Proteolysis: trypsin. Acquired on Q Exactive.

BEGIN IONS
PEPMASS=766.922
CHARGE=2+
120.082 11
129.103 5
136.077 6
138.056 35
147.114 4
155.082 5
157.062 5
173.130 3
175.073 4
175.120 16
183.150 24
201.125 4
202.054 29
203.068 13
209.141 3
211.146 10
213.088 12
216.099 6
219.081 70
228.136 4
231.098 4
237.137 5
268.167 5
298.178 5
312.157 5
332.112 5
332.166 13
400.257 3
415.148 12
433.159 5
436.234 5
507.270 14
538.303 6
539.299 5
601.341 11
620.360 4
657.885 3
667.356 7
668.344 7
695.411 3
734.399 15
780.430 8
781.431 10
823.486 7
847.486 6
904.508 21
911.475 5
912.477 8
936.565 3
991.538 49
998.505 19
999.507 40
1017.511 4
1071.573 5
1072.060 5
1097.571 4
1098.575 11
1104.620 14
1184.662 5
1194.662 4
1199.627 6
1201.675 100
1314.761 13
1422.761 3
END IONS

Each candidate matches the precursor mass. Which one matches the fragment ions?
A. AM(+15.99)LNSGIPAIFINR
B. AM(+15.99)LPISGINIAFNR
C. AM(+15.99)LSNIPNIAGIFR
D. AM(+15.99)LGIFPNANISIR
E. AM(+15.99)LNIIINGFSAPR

It is B, AM(+15.99)LPISGINIAFNR.

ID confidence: 99%
Ion assignments:
120.082: imm F
155.082: b2-CH4SO+
173.130: IS-CO internal
175.120: y1+
183.150: LP-CO internal
201.125: IS internal
211.146: LP internal
219.081: b2+
228.136: IN internal
268.167: b3-CH4SO+
298.178: PIS internal
332.166: b3+
436.234: y3+
507.270: y4+
601.341: y11++
620.360: y5+
657.885: y12++
668.344: b7-H2O+
734.399: y6+
781.431: b8-H2O+
847.486: y7+
904.508: y8+
991.538: y9+
1104.620: y10+
1201.675: y11+
1314.761: y12+